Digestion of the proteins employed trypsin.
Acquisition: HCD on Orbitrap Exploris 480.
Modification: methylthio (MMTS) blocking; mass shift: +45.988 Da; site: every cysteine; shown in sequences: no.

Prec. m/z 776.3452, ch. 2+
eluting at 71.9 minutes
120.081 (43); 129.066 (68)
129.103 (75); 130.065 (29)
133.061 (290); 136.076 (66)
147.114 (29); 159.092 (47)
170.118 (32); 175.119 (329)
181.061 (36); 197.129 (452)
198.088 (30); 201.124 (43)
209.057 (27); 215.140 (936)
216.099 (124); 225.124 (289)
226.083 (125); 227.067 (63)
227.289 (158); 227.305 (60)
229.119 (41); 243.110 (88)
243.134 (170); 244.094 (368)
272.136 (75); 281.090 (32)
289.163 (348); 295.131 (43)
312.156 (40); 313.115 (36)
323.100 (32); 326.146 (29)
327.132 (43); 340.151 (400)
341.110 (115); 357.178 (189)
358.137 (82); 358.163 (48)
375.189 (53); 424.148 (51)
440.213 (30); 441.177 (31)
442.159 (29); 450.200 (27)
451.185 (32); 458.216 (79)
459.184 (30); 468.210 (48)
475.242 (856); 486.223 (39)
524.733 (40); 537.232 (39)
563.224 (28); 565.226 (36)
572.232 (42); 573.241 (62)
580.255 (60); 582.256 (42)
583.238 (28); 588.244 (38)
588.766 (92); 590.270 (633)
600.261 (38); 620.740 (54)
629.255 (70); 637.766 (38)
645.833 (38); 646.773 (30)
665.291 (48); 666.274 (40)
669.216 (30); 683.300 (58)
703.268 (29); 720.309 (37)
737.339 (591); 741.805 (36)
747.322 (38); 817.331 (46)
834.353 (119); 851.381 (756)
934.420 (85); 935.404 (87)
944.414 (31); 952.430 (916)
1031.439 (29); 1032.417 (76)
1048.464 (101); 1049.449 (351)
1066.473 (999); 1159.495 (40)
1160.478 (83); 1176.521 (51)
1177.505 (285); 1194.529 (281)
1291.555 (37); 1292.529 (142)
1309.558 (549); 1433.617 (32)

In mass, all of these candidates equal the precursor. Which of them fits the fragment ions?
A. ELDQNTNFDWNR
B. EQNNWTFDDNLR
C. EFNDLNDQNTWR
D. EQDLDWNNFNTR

Answer: A
The number of matched b and y ions is 14 for A, 1 for B, 1 for C and 4 for D.

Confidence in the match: 0.99
Ion assignments:
* 120.081 = imm. F
* 159.092 = imm. W
* 175.119 = y1
* 198.088 = internal-NT-H2O
* 201.124 = internal-LD-CO
* 215.140 = a2
* 216.099 = internal-NT
* 225.124 = b2-H2O
* 229.119 = internal-LD
* 243.110 = internal-QN
* 243.134 = b2
* 244.094 = internal-DQ
* 272.136 = y2-NH3
* 289.163 = y2
* 340.151 = b3-H2O
* 357.178 = internal-LDQ
* 358.137 = internal-DQN
* 358.163 = b3
* 458.216 = y3-NH3
* 459.184 = internal-DQNT
* 468.210 = b4-H2O
* 475.242 = y3
* 486.223 = b4
* 524.733 = y8-H2O++
* 563.224 = internal-NFDW
* 573.241 = y4-NH3
* 582.256 = b5-H2O
* 583.238 = b5-NH3
* 588.766 = y9-H2O++
* 590.270 = y4
* 600.261 = b5
* 646.773 = y10-NH3++
* 683.300 = b6-H2O
* 720.309 = y5-NH3
* 737.339 = y5
* 834.353 = y6-NH3
* 851.381 = y6
* 934.420 = y7-H2O
* 935.404 = y7-NH3
* 944.414 = b8-H2O
* 952.430 = y7
* 1048.464 = y8-H2O
* 1049.449 = y8-NH3
* 1066.473 = y8
* 1176.521 = y9-H2O
* 1177.505 = y9-NH3
* 1194.529 = y9
* 1291.555 = y10-H2O
* 1292.529 = y10-NH3
* 1309.558 = y10